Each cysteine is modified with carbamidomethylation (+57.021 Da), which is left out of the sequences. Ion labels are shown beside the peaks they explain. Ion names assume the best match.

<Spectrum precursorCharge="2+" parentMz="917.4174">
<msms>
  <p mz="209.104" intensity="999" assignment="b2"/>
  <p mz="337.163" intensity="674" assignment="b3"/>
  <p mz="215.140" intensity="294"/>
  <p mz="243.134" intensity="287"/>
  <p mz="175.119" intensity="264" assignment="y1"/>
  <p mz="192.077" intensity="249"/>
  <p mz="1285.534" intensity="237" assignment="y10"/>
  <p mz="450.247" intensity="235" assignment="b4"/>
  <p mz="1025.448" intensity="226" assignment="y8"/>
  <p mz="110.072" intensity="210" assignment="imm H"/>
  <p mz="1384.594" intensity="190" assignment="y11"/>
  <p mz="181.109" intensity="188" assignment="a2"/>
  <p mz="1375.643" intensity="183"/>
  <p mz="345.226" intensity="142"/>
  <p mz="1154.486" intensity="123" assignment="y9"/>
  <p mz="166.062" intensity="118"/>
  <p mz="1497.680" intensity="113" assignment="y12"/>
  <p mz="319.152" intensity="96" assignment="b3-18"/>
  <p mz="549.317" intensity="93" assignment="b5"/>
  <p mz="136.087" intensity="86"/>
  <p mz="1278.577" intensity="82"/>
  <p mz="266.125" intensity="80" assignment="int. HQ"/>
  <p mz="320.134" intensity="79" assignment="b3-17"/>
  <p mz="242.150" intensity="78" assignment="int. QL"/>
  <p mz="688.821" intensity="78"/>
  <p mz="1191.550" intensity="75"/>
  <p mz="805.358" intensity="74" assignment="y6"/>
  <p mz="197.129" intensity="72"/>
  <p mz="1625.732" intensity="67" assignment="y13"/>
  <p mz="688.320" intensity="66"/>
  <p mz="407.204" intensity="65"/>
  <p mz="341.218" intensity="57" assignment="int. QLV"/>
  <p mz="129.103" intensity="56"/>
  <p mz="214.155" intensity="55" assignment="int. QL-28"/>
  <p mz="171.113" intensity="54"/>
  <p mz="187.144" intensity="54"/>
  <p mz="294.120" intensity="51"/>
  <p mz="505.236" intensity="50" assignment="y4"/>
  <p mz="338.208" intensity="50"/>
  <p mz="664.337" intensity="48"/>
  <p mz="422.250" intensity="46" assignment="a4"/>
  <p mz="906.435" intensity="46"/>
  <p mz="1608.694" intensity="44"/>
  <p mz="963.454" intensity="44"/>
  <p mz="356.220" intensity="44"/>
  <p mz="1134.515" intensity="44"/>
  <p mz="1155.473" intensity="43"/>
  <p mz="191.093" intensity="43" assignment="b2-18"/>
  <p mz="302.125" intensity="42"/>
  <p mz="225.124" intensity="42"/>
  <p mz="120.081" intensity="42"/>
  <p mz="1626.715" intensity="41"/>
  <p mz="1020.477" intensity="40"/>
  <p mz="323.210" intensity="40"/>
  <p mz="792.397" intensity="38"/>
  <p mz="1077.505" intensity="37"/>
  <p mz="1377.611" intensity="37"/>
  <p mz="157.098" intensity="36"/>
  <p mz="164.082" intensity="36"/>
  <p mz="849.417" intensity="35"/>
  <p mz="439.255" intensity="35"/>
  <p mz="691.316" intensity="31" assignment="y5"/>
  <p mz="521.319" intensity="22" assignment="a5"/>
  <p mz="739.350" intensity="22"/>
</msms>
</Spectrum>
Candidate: AHQLVMEGYNWSQDR - secure
Mods: none | Formula: C79H116N24O25S | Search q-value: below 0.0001

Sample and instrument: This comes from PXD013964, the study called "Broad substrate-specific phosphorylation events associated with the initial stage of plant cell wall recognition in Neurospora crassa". The sample was obtained from Neurospora crassa. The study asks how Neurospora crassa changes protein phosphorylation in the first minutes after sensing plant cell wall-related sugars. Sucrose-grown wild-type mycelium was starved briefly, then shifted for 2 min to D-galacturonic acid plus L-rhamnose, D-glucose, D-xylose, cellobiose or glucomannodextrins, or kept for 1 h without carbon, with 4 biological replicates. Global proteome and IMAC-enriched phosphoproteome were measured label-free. Digestion was done with trypsin. Instrument | Q Exactive.